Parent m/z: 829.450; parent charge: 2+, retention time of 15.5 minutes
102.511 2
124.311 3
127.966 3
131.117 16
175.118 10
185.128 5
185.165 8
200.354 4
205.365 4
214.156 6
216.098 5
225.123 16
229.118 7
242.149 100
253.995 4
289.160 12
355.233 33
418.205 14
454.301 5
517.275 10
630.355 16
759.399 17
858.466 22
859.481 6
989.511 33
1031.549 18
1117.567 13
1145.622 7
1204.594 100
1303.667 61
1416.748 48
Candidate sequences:
1) IQIVSQMVELVENR (confidence 50%)
2) IQLVSQMVELVENR (confidence 50%)
These differ only by I and L, which have the same mass.
Measured neutral mass: 1656.885 Da
Peak annotations for the leading candidate:
102.511 2 ?
124.311 3 ?
127.966 3 ?
131.117 16 ?
175.118 10 y1
185.128 5 ?
185.165 8 ?
200.354 4 ?
205.365 4 ?
214.156 6 a2
216.098 5 int SQ
225.123 16 b2-NH3
229.118 7 int VE
242.149 100 b2
253.995 4 ?
289.160 12 y2
355.233 33 b3
418.205 14 y3
454.301 5 b4
517.275 10 y4
630.355 16 y5
759.399 17 y6
858.466 22 y7
859.481 6 ?
989.511 33 y8
1031.549 18 ?
1117.567 13 y9
1145.622 7 ?
1204.594 100 y10
1303.667 61 y11
1416.748 48 y12

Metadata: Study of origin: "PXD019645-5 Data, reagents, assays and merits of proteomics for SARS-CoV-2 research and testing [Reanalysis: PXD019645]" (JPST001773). Protease for the digest: trypsin. Mass spectrometer: Orbitrap Fusion Lumos.